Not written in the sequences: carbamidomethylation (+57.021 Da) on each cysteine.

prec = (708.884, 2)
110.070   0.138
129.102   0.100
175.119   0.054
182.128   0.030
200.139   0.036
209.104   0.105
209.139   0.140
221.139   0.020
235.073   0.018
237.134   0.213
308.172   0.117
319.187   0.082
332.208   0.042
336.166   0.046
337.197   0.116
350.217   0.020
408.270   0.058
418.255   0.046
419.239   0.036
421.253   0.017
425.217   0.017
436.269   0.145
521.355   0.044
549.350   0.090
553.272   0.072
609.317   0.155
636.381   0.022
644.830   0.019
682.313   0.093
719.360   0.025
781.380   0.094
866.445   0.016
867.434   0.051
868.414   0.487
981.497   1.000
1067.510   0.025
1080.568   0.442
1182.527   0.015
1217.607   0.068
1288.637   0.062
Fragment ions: H immonium = 110.07 | y1 = 175.12 | b2-H2O = 182.13 | b2 = 200.14 | int. AH = 209.10 | int. HV-CO = 209.14 | int. HV = 237.13 | int. AHV = 308.17 | b3-H2O = 319.19 | b3 = 337.20 | int. HVL = 350.22 | a4 = 408.27 | b4-H2O = 418.26 | b4-NH3 = 419.24 | int. AHVL = 421.25 | y3 = 425.22 | b4 = 436.27 | a5 = 521.36 | b5 = 549.35 | y4 = 553.27 | y10(2+) = 609.32 | b6 = 636.38 | y11(2+) = 644.83 | y5 = 682.31 | y6 = 781.38 | y7 = 868.41 | y8 = 981.50 | y9 = 1080.57
Best match: KAHVLSVEQYSR - 0.99
Monoisotopic mass: 1415.7521 Da | Intensity explained: 89% | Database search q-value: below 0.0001 | Source protein: Pyrimidine-specific carbamoyl phosphate synthase-aspartate carbamoyl transferase (SMACR_00930, A0A8S8ZWV7) | Neutral mass: 1415.753 Da | Residues the ladder does not order: Y10-S11

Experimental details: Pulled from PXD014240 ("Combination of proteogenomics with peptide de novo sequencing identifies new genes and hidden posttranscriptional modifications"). The sample comes from Sordaria macrospora. Conditions of this sample: strain: R19027 (wild type); genotype: wild type; genome: PRJNA391581; material: mycelium; time: 7 days; medium: BMM liquid medium; method: trypsin digestion, pH 8. Enzyme used for proteolysis: trypsin.